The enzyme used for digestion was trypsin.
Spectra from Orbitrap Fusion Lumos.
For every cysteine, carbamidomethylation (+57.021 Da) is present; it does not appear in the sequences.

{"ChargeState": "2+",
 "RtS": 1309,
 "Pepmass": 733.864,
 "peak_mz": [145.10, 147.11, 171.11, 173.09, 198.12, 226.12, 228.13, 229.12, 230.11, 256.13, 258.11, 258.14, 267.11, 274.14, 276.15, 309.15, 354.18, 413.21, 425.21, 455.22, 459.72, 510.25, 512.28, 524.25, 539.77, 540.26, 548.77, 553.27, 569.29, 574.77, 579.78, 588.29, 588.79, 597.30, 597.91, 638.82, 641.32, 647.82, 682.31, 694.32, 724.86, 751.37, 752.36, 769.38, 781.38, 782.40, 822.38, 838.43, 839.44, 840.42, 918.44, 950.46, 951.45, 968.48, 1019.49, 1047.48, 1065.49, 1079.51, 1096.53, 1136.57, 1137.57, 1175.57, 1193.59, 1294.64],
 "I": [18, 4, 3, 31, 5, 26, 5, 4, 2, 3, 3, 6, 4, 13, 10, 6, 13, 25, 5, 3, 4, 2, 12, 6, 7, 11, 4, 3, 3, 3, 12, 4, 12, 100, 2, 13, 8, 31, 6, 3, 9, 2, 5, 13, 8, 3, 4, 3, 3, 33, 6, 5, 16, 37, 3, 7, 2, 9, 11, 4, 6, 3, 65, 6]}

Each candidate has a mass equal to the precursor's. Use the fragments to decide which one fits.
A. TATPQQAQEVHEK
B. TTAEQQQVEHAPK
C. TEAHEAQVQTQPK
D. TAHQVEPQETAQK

It is A, TATPQQAQEVHEK. Matched b and y ions per candidate: 16 for A, 4 for B, 1 for C and 4 for D.

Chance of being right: 99%
Annotated peaks:
  597.30 y10^2
  1193.59 y10
  968.48 y8
  840.42 y7
  173.09 b2
  647.82 y11^2
  226.12 int. PQ
  413.21 y3
  145.10 a2
  951.45 y8-NH3
  354.18 int. PQQ
  274.14 b3
  638.82 y11-H2O^2
  769.38 y6
  512.28 y4
  588.79 y10-NH3^2
  1096.53 y9
  540.26 y9-NH3^2
  276.15 y2
  1079.51 y9-NH3
  724.86 precursor-H2O^2
  641.32 y5
  539.77 y9-H2O^2
  258.14 y2-H2O
  1294.64 y11
  682.31 int. PQQAQE
  950.46 y8-H2O
  425.21 int. PQQA
  198.12 int. PQ-CO
  752.36 y6-NH3
  548.77 y9^2
  267.11 int. HE
  229.12 int. EV
  588.29 y10-H2O^2
  147.11 y1
  258.11 int. QE
  256.13 b3-H2O
  553.27 int. PQQAQ
  455.22 int. TPQQ
  230.11 int. QE-CO
  751.37 y6-H2O